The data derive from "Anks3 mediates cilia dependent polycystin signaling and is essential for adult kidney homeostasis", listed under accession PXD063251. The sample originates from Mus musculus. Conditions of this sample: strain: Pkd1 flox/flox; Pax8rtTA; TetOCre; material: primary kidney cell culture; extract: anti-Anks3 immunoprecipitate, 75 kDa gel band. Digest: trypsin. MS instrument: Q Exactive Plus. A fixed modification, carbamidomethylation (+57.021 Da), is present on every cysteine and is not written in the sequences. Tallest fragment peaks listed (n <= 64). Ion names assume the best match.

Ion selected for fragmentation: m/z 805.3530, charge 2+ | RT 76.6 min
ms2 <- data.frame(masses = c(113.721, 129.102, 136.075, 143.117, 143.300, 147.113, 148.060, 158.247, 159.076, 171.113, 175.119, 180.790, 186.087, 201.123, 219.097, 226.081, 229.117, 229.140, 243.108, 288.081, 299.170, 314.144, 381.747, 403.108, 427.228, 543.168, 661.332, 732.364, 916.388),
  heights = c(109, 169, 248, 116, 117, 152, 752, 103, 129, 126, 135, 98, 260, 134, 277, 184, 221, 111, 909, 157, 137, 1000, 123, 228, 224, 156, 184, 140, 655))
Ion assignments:
148.060 → y1
219.097 → y2
243.108 → b2
314.144 → b3
427.228 → b4
661.332 → b6
732.364 → b7
226.081 → b2-NH3
143.117 → internal-AV-CO
159.076 → internal-AS
171.113 → internal-AV
288.081 → internal-DDG
403.108 → internal-DDGD
136.075 → imm. Y
Call: NQAIYAAVDDGDASAE - good
Modifications: none; Elemental formula: C66H100N18O29; Error: +0.7 ppm; Bonds covered: 7 of 15; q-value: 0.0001; Precursor neutral mass: 1608.691 Da; Residues whose order the peaks leave open: N1-Q2, Y5-A6, V8-S14